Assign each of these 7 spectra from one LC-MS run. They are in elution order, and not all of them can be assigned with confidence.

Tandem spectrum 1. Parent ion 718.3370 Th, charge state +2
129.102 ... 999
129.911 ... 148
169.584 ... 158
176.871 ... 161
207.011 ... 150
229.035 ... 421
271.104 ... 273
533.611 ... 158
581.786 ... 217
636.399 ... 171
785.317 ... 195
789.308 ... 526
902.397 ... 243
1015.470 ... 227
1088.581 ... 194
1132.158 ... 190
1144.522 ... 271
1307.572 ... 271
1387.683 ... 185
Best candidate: KYELISETGGSHD - 99%
Fragment assignments:
129.102 ... 999 = unassigned
129.911 ... 148 = unassigned
169.584 ... 158 = unassigned
176.871 ... 161 = unassigned
207.011 ... 150 = unassigned
229.035 ... 421 = unassigned
271.104 ... 273 = y2
533.611 ... 158 = unassigned
581.786 ... 217 = unassigned
636.399 ... 171 = unassigned
785.317 ... 195 = unassigned
789.308 ... 526 = y8
902.397 ... 243 = y9
1015.470 ... 227 = y10
1088.581 ... 194 = unassigned
1132.158 ... 190 = unassigned
1144.522 ... 271 = y11
1307.572 ... 271 = y12
1387.683 ... 185 = unassigned

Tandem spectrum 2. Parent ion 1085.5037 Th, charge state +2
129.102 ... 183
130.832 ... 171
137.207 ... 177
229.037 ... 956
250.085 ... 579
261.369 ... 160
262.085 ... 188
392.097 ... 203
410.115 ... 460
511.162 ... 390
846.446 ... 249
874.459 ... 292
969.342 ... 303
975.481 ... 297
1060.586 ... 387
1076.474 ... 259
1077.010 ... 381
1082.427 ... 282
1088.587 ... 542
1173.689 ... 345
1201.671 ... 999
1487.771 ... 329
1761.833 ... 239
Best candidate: KATSRGC[Carbamidomethyl]ITIIGGGDTATC[Carbamidomethyl]C[Carbamidomethyl]A - 90%
Protein: Phosphoglycerate kinase 1 (PGK1, P00558) | Species: Homo sapiens
Fragment assignments:
129.102 ... 183 = unassigned
130.832 ... 171 = unassigned
137.207 ... 177 = unassigned
229.037 ... 956 = unassigned
250.085 ... 579 = y2
261.369 ... 160 = unassigned
262.085 ... 188 = TC[Carbamidomethyl] internal
392.097 ... 203 = unassigned
410.115 ... 460 = y3
511.162 ... 390 = y4
846.446 ... 249 = unassigned
874.459 ... 292 = b8
969.342 ... 303 = y10
975.481 ... 297 = unassigned
1060.586 ... 387 = a10
1076.474 ... 259 = unassigned
1077.010 ... 381 = parent-NH3++
1082.427 ... 282 = y11
1088.587 ... 542 = b10
1173.689 ... 345 = unassigned
1201.671 ... 999 = b11
1487.771 ... 329 = b15
1761.833 ... 239 = unassigned

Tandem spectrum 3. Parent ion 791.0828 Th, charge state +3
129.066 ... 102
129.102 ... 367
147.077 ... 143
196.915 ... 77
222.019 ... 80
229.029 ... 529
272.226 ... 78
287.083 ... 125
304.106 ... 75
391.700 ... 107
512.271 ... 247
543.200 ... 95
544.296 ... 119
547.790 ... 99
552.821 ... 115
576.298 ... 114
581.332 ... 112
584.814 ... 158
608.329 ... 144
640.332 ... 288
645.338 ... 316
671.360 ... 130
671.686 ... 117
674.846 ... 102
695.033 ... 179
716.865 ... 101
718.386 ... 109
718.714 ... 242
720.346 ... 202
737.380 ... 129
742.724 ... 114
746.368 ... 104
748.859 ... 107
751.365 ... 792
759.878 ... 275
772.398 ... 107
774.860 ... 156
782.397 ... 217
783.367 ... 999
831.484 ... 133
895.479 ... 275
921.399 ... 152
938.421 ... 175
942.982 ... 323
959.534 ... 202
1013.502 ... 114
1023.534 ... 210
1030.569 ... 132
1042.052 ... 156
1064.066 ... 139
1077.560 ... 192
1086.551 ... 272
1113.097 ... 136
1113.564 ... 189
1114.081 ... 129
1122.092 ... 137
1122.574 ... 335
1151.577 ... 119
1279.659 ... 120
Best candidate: KASSLPGSLQRSRSDIDVNAAAGA - 90%
Protein: CLIP-associating protein 2 (CLASP2, O75122) | Species: Homo sapiens
Fragment assignments:
129.066 ... 102 = y2-H2O
129.102 ... 367 = unassigned
147.077 ... 143 = y2
196.915 ... 77 = unassigned
222.019 ... 80 = unassigned
229.029 ... 529 = unassigned
272.226 ... 78 = unassigned
287.083 ... 125 = unassigned
304.106 ... 75 = unassigned
391.700 ... 107 = unassigned
512.271 ... 247 = unassigned
543.200 ... 95 = unassigned
544.296 ... 119 = unassigned
547.790 ... 99 = unassigned
552.821 ... 115 = unassigned
576.298 ... 114 = unassigned
581.332 ... 112 = unassigned
584.814 ... 158 = unassigned
608.329 ... 144 = unassigned
640.332 ... 288 = unassigned
645.338 ... 316 = unassigned
671.360 ... 130 = unassigned
671.686 ... 117 = unassigned
674.846 ... 102 = unassigned
695.033 ... 179 = unassigned
716.865 ... 101 = unassigned
718.386 ... 109 = unassigned
718.714 ... 242 = unassigned
720.346 ... 202 = unassigned
737.380 ... 129 = unassigned
742.724 ... 114 = unassigned
746.368 ... 104 = unassigned
748.859 ... 107 = unassigned
751.365 ... 792 = unassigned
759.878 ... 275 = unassigned
772.398 ... 107 = unassigned
774.860 ... 156 = unassigned
782.397 ... 217 = unassigned
783.367 ... 999 = unassigned
831.484 ... 133 = unassigned
895.479 ... 275 = unassigned
921.399 ... 152 = unassigned
938.421 ... 175 = unassigned
942.982 ... 323 = y19++
959.534 ... 202 = unassigned
1013.502 ... 114 = unassigned
1023.534 ... 210 = unassigned
1030.569 ... 132 = unassigned
1042.052 ... 156 = b20++
1064.066 ... 139 = unassigned
1077.560 ... 192 = b21++
1086.551 ... 272 = y22++
1113.097 ... 136 = b22++
1113.564 ... 189 = y23-NH3++
1114.081 ... 129 = unassigned
1122.092 ... 137 = y23++
1122.574 ... 335 = unassigned
1151.577 ... 119 = unassigned
1279.659 ... 120 = unassigned

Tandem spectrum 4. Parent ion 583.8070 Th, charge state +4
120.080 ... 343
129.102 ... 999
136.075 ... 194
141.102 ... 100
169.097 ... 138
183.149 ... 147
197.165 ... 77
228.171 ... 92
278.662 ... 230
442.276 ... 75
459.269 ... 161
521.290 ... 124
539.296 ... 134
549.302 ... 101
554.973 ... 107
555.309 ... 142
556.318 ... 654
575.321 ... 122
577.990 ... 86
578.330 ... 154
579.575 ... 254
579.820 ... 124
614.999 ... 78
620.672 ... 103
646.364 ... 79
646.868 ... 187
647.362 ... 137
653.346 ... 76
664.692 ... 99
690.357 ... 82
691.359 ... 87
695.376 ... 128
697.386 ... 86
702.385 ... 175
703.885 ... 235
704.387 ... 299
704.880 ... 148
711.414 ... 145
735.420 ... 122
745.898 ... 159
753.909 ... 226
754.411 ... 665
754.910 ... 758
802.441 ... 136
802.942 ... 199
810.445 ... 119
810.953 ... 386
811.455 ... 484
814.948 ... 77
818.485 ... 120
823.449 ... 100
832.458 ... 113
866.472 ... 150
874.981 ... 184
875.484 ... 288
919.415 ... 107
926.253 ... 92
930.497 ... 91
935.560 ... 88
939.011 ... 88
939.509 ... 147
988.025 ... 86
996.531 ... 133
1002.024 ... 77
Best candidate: KVHSAVITVPAYFNDSQRQAT - 60%
Fragment assignments:
120.080 ... 343 = F immonium
129.102 ... 999 = unassigned
136.075 ... 194 = Y immonium
141.102 ... 100 = unassigned
169.097 ... 138 = unassigned
183.149 ... 147 = unassigned
197.165 ... 77 = unassigned
228.171 ... 92 = b2
278.662 ... 230 = unassigned
442.276 ... 75 = unassigned
459.269 ... 161 = unassigned
521.290 ... 124 = unassigned
539.296 ... 134 = unassigned
549.302 ... 101 = unassigned
554.973 ... 107 = unassigned
555.309 ... 142 = unassigned
556.318 ... 654 = unassigned
575.321 ... 122 = unassigned
577.990 ... 86 = unassigned
578.330 ... 154 = unassigned
579.575 ... 254 = unassigned
579.820 ... 124 = unassigned
614.999 ... 78 = unassigned
620.672 ... 103 = unassigned
646.364 ... 79 = unassigned
646.868 ... 187 = unassigned
647.362 ... 137 = unassigned
653.346 ... 76 = unassigned
664.692 ... 99 = unassigned
690.357 ... 82 = y6
691.359 ... 87 = unassigned
695.376 ... 128 = unassigned
697.386 ... 86 = unassigned
702.385 ... 175 = unassigned
703.885 ... 235 = unassigned
704.387 ... 299 = unassigned
704.880 ... 148 = unassigned
711.414 ... 145 = unassigned
735.420 ... 122 = unassigned
745.898 ... 159 = unassigned
753.909 ... 226 = unassigned
754.411 ... 665 = unassigned
754.910 ... 758 = unassigned
802.441 ... 136 = unassigned
802.942 ... 199 = unassigned
810.445 ... 119 = unassigned
810.953 ... 386 = unassigned
811.455 ... 484 = unassigned
814.948 ... 77 = unassigned
818.485 ... 120 = b8-H2O
823.449 ... 100 = unassigned
832.458 ... 113 = unassigned
866.472 ... 150 = unassigned
874.981 ... 184 = unassigned
875.484 ... 288 = unassigned
919.415 ... 107 = y8
926.253 ... 92 = unassigned
930.497 ... 91 = unassigned
935.560 ... 88 = b9
939.011 ... 88 = unassigned
939.509 ... 147 = unassigned
988.025 ... 86 = unassigned
996.531 ... 133 = unassigned
1002.024 ... 77 = unassigned

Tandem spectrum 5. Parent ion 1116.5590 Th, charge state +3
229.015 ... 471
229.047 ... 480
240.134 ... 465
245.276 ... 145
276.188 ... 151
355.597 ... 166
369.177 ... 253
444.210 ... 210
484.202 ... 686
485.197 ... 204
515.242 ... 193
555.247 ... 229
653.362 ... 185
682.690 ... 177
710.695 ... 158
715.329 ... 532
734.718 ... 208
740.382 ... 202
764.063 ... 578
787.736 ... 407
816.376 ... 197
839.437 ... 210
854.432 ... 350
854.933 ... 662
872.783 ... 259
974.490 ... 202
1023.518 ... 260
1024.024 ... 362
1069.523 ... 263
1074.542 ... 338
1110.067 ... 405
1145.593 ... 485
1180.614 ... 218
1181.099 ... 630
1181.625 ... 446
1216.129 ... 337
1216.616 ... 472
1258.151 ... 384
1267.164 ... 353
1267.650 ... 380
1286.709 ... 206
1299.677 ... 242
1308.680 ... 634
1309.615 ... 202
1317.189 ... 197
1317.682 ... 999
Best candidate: KAEDAPAKEEPKQADVPAAVTAAAATTPAAEDAAA - 90%
Protein: Neuromodulin (GAP43, P17677) | Species: Homo sapiens
Fragment assignments:
229.015 ... 471 = unassigned
229.047 ... 480 = unassigned
240.134 ... 465 = APA internal
245.276 ... 145 = unassigned
276.188 ... 151 = unassigned
355.597 ... 166 = unassigned
369.177 ... 253 = PAAE internal
444.210 ... 210 = b4
484.202 ... 686 = PAAED internal
485.197 ... 204 = unassigned
515.242 ... 193 = b5
555.247 ... 229 = unassigned
653.362 ... 185 = unassigned
682.690 ... 177 = unassigned
710.695 ... 158 = unassigned
715.329 ... 532 = y8
734.718 ... 208 = unassigned
740.382 ... 202 = unassigned
764.063 ... 578 = unassigned
787.736 ... 407 = unassigned
816.376 ... 197 = y9
839.437 ... 210 = unassigned
854.432 ... 350 = b16++
854.933 ... 662 = b16++ 13C
872.783 ... 259 = unassigned
974.490 ... 202 = unassigned
1023.518 ... 260 = unassigned
1024.024 ... 362 = unassigned
1069.523 ... 263 = b10
1074.542 ... 338 = unassigned
1110.067 ... 405 = unassigned
1145.593 ... 485 = unassigned
1180.614 ... 218 = b24++
1181.099 ... 630 = unassigned
1181.625 ... 446 = unassigned
1216.129 ... 337 = b25++
1216.616 ... 472 = unassigned
1258.151 ... 384 = b26-NH3++
1267.164 ... 353 = unassigned
1267.650 ... 380 = unassigned
1286.709 ... 206 = unassigned
1299.677 ... 242 = unassigned
1308.680 ... 634 = b27-NH3++
1309.615 ... 202 = unassigned
1317.189 ... 197 = b27++
1317.682 ... 999 = unassigned

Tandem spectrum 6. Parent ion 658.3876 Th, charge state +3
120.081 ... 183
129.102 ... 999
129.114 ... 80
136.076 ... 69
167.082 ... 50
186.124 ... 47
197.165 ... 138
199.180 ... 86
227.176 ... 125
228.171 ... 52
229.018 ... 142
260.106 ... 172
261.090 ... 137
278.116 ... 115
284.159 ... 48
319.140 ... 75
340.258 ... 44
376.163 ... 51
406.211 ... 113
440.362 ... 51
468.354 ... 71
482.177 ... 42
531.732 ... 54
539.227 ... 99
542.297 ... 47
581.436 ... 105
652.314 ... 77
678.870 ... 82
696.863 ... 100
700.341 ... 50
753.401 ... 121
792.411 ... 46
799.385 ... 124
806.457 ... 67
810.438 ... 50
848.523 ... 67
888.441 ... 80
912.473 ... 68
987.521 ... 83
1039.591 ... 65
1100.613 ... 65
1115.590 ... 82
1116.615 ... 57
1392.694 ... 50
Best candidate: KLLLLGAGESGKSTIVKQM - 90%
Fragment assignments:
120.081 ... 183 = unassigned
129.102 ... 999 = unassigned
129.114 ... 80 = unassigned
136.076 ... 69 = unassigned
167.082 ... 50 = unassigned
186.124 ... 47 = unassigned
197.165 ... 138 = unassigned
199.180 ... 86 = unassigned
227.176 ... 125 = unassigned
228.171 ... 52 = unassigned
229.018 ... 142 = unassigned
260.106 ... 172 = y2-H2O
261.090 ... 137 = y2-NH3
278.116 ... 115 = y2
284.159 ... 48 = unassigned
319.140 ... 75 = unassigned
340.258 ... 44 = LLL internal
376.163 ... 51 = unassigned
406.211 ... 113 = y3
440.362 ... 51 = a4
468.354 ... 71 = b4
482.177 ... 42 = unassigned
531.732 ... 54 = unassigned
539.227 ... 99 = unassigned
542.297 ... 47 = unassigned
581.436 ... 105 = b5
652.314 ... 77 = unassigned
678.870 ... 82 = unassigned
696.863 ... 100 = y14++
700.341 ... 50 = unassigned
753.401 ... 121 = y15++
792.411 ... 46 = unassigned
799.385 ... 124 = unassigned
806.457 ... 67 = unassigned
810.438 ... 50 = unassigned
848.523 ... 67 = b17++
888.441 ... 80 = unassigned
912.473 ... 68 = unassigned
987.521 ... 83 = unassigned
1039.591 ... 65 = unassigned
1100.613 ... 65 = unassigned
1115.590 ... 82 = unassigned
1116.615 ... 57 = unassigned
1392.694 ... 50 = unassigned

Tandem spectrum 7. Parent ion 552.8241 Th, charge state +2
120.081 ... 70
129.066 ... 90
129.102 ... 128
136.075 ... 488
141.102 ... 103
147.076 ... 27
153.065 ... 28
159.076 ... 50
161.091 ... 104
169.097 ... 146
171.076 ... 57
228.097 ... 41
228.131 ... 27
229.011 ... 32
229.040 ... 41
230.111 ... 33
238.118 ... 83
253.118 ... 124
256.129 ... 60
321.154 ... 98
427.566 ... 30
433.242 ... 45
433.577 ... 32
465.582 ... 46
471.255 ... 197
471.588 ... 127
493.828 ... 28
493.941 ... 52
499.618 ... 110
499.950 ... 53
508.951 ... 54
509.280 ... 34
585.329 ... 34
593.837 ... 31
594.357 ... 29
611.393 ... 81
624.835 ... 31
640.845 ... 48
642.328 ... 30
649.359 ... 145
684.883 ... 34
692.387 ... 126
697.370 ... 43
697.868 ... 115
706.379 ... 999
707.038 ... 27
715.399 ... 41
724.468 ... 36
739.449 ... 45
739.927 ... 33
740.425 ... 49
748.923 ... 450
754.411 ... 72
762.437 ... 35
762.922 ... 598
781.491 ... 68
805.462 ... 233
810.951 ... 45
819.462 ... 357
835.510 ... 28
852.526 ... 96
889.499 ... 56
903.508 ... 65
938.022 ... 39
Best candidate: KQQLLIGAYA - 90%
Protein: T-complex protein 1 subunit eta (CCT7, Q99832) | Species: Homo sapiens
Fragment assignments:
120.081 ... 70 = unassigned
129.066 ... 90 = unassigned
129.102 ... 128 = unassigned
136.075 ... 488 = Y immonium
141.102 ... 103 = unassigned
147.076 ... 27 = unassigned
153.065 ... 28 = unassigned
159.076 ... 50 = unassigned
161.091 ... 104 = unassigned
169.097 ... 146 = unassigned
171.076 ... 57 = unassigned
228.097 ... 41 = unassigned
228.131 ... 27 = unassigned
229.011 ... 32 = unassigned
229.040 ... 41 = unassigned
230.111 ... 33 = unassigned
238.118 ... 83 = unassigned
253.118 ... 124 = y2
256.129 ... 60 = unassigned
321.154 ... 98 = unassigned
427.566 ... 30 = unassigned
433.242 ... 45 = unassigned
433.577 ... 32 = unassigned
465.582 ... 46 = unassigned
471.255 ... 197 = unassigned
471.588 ... 127 = unassigned
493.828 ... 28 = unassigned
493.941 ... 52 = unassigned
499.618 ... 110 = unassigned
499.950 ... 53 = unassigned
508.951 ... 54 = unassigned
509.280 ... 34 = unassigned
585.329 ... 34 = unassigned
593.837 ... 31 = unassigned
594.357 ... 29 = b5-NH3
611.393 ... 81 = b5
624.835 ... 31 = unassigned
640.845 ... 48 = unassigned
642.328 ... 30 = unassigned
649.359 ... 145 = unassigned
684.883 ... 34 = unassigned
692.387 ... 126 = unassigned
697.370 ... 43 = unassigned
697.868 ... 115 = unassigned
706.379 ... 999 = unassigned
707.038 ... 27 = unassigned
715.399 ... 41 = unassigned
724.468 ... 36 = b6
739.449 ... 45 = unassigned
739.927 ... 33 = unassigned
740.425 ... 49 = unassigned
748.923 ... 450 = unassigned
754.411 ... 72 = unassigned
762.437 ... 35 = unassigned
762.922 ... 598 = unassigned
781.491 ... 68 = b7
805.462 ... 233 = unassigned
810.951 ... 45 = unassigned
819.462 ... 357 = unassigned
835.510 ... 28 = b8-NH3
852.526 ... 96 = b8
889.499 ... 56 = unassigned
903.508 ... 65 = unassigned
938.022 ... 39 = unassigned

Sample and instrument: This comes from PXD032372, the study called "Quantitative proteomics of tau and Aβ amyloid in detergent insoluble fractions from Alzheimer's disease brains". The sample under study is from Homo sapiens. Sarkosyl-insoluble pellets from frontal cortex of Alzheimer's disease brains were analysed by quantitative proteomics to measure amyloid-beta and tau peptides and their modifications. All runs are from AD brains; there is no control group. Sample details: material: frontal cortex; clinical group: Alzheimer's disease. Protease for the digest: Lys-N. Mass spectrometer: Orbitrap Eclipse. Fragmentation method: HCD.